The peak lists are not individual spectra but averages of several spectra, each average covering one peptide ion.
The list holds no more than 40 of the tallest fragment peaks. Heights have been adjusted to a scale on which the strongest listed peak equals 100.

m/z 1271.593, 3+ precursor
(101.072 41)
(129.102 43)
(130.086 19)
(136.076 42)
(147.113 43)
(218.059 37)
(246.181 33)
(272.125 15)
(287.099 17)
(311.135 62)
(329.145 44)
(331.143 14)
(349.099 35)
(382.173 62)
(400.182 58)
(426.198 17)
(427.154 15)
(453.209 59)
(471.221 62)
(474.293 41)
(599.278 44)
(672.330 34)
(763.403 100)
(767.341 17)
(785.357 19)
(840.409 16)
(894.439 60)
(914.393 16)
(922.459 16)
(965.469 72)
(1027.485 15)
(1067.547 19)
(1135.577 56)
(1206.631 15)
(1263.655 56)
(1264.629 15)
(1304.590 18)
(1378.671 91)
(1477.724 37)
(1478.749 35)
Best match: EAQAAQWELNYVALDGN[+0.9840]IGC[+57.0215]MVN[+0.9840]GAGLAMGTMDIVK 0.90 or EAQAAQWELN[+0.9840]YVALDGNIGC[+57.0215]MVN[+0.9840]GAGLAMGTMDIVK 0.05
These differ only in where the modification sits.
Modified residues: deamidation on N17, carbamidomethylation on C20 and deamidation on N23; Calculated mass: 3811.7566 Da; Bond coverage: 19 of 35; Protein: Succinate--CoA ligase [ADP-forming] subunit beta (sucC, P0A836); Residues: 242-277; Taxon: Escherichia coli; Order not shown by the fragments: E1-Q3, N10-Y11, V12-M21, G26-L27, G30-M32, D33-I34
What each peak is under the best match:
| m/z | ion |
|---|---|
| 763.403 | y7+ |
| 1378.671 | y14+ |
| 965.469 | y9+ |
| 471.221 | b5+ |
| 311.135 | b3-H2O+ |
| 382.173 | b4-H2O+ |
| 894.439 | y8+ |
| 453.209 | b5-H2O+ |
| 400.182 | b4+ |
| 1135.577 | y11+ |
| 1263.655 | y13+ |
| 329.145 | b3+ |
| 599.278 | b6+ |
| 129.102 | y1-H2O+ |
| 147.113 | y1+ |
| 136.076 | imm Y |
| 101.072 | imm Q |
| 474.293 | y4+ |
| 218.059 | internal GC[+57.0215] |
| 1477.724 | y15+ |
| 349.099 | internal GC[+57.0215]M |
| 1478.749 | y15+ isotope |
| 246.181 | y2+ |
| 130.086 | y1-NH3+ |
| 785.357 | b7+ |
| 1304.590 | b11+ |
| 767.341 | b7-H2O+ |
| 914.393 | b8+ |
| 272.125 | internal VN[+0.9840]G |
| 1206.631 | y12+ |
| 1027.485 | b9+ |
| 331.143 | internal IGC[+57.0215] |

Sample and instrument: Species sampled: Escherichia coli. For these spectra the fragmentation method was HCD.